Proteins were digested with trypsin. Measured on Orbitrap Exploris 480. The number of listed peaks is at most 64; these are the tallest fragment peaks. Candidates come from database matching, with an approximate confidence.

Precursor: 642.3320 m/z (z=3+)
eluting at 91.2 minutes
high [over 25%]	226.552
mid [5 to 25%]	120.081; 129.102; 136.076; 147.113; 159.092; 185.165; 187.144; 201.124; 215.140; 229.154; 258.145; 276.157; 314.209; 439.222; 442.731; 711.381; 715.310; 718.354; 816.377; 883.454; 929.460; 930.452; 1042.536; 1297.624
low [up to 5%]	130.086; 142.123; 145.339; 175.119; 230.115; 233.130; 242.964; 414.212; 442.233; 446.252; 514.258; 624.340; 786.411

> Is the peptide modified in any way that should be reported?
No modification to report.

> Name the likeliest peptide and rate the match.
ITLYHWDLPYALYEK (99%)

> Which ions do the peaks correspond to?
129.102: y1-H2O+; 130.086: y1-NH3+; 136.076: immonium Y; 147.113: y1+; 159.092: immonium W; 187.144: a2+; 215.140: b2+; 258.145: y2-H2O+; 276.157: y2+; 414.212: internal LYH; 439.222: y3+; 442.233: y7++; 786.411: y6+; 883.454: y7+; 929.460: b7+; 1042.536: b8+; 1297.624: y10+

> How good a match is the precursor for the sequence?
Referenced to the computed m/z of 642.3330, the error is -1.5 ppm.

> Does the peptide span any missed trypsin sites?
No missed cleavages.

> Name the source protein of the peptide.
Beta-glucosidase (CBS1_08175, A0ABX5QTI7), residues 117 to 131.